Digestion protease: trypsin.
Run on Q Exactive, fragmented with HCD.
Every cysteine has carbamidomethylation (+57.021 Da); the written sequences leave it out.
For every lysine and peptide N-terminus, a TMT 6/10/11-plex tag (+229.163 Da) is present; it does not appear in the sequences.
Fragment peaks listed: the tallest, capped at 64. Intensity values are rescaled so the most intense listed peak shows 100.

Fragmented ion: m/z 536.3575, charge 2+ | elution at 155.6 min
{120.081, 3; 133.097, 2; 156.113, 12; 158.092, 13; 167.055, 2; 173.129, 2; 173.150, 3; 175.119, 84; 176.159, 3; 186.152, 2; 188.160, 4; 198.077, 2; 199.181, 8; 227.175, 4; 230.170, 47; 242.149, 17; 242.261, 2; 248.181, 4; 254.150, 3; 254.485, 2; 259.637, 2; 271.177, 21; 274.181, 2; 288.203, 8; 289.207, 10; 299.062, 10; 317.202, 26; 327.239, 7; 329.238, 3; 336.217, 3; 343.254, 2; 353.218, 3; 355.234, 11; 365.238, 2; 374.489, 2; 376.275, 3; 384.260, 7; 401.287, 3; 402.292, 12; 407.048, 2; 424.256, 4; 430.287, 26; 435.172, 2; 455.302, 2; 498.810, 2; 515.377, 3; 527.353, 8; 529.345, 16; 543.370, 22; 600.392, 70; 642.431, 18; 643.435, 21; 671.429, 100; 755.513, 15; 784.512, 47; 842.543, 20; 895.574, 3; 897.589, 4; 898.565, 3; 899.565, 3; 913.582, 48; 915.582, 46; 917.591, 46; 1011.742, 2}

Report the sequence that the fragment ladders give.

Converting the precursor at m/z 536.3575 (2+) to neutral mass gives 1070.700 Da.

y ladder, read from the C-terminal end, beginning with water plus a proton (19.018):
y1 175.119: +156.101 = R
y2 288.203: +113.084 = L/I
y3 401.287: +113.084 = L/I
y4 529.345: +128.058 = Q
y5 642.431: +113.086 = L/I
y6 755.513: +113.082 = L/I
From the end of the y ladder to the whole peptide (MH+): 316.19 = S with the terminal +229.16

Beginning at a proton (1.007), read the b ions from the N-terminus:
b1 317.202: +316.195 = S with the terminal +229.16
b2 430.287: +113.085 = L/I
b3 543.370: +113.083 = L/I
b4 671.429: +128.059 = Q
b5 784.512: +113.083 = L/I
b6 897.589: +113.077 = L/I
Going from the last b ion to the whole peptide (MH+ minus water): 156.11 = R

The assignment is SLLQILR, and calculation gives its mass as 1070.701 Da. Telling L from I takes more than these masses.

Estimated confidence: almost certain, 99%
Fragment ions: y1-NH3 158.09, y1 175.12, internal LL-CO 199.18, internal LL 227.18, whole tag 230.17, internal LQ 242.15, y2-NH3 271.18, y2 288.20, a1 289.21, b1 317.20, internal LLQ 355.23, y3-NH3 384.26, y3 401.29, a2 402.29, b2 430.29, a3 515.38, p-H2O^2 527.35, y4 529.35, b3 543.37, y5 642.43, a4 643.44, b4 671.43, y6 755.51, b5 784.51, b6 897.59